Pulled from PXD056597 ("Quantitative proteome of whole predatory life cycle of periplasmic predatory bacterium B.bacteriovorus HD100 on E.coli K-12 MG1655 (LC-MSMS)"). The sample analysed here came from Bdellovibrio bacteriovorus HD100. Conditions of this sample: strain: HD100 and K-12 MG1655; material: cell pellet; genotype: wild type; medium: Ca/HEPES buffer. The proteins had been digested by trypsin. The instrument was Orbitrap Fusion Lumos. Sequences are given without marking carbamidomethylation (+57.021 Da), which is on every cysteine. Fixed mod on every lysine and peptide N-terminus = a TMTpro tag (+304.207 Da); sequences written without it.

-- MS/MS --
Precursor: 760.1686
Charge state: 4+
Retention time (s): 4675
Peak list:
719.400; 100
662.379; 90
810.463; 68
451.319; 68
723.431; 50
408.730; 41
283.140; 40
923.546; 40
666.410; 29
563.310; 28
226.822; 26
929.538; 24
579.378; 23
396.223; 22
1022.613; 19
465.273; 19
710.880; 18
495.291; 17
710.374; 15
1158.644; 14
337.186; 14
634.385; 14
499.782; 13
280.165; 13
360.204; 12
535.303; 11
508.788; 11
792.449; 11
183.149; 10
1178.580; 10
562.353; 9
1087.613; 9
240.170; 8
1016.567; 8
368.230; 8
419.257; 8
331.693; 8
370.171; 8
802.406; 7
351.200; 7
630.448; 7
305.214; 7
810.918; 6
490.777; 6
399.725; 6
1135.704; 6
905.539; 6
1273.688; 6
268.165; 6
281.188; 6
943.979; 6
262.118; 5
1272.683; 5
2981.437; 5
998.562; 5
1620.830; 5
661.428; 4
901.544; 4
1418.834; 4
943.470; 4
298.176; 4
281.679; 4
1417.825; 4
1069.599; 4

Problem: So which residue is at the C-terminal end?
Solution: K, lysine.

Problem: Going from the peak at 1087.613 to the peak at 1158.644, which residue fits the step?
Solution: Spacing 71.031 -> alanine (A), residue mass 71.037.

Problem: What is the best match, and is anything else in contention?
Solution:
  NSGVGPLSAANFNSPGQIVISGSQK - confident, 99%

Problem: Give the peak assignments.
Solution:
719.400  b_5
662.379  b_4
810.463  y_5
451.319  y_1
723.431  y_4
283.140  PGQ internal
923.546  y_6
666.410  y_3
563.310  b_3
929.538  b_7
579.378  y_2
396.223  PGQI internal
1022.613  y_7
495.291  PGQIV internal
1158.644  b_10
634.385  a_4
280.165  PLS-H2O internal
792.449  y_5-H2O
562.353  y_2-NH3
1087.613  b_9
1016.567  b_8
419.257  b_1
370.171  SPGQ internal
305.214  tag ion
1135.704  y_8
905.539  y_6-H2O
1273.688  b_11 M+1
268.165  GPL internal
262.118  NF internal
1272.683  b_11
998.562  b_8-H2O
1620.830  b_14
901.544  a_7
1418.834  y_11 M+1
298.176  PLS internal
281.679  y_2-NH3^2
1417.825  y_11
1069.599  b_9-H2O

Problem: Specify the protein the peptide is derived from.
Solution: Malonyl CoA-acyl carrier protein transacylase (fabD, Q6MLJ6), residues 151 to 175.

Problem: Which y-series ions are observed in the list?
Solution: y1, y2, y3, y4, y5, y6, y7, y8 and y11.

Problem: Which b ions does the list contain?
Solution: b1, b3, b4, b5, b7, b8, b9, b10, b11 and b14.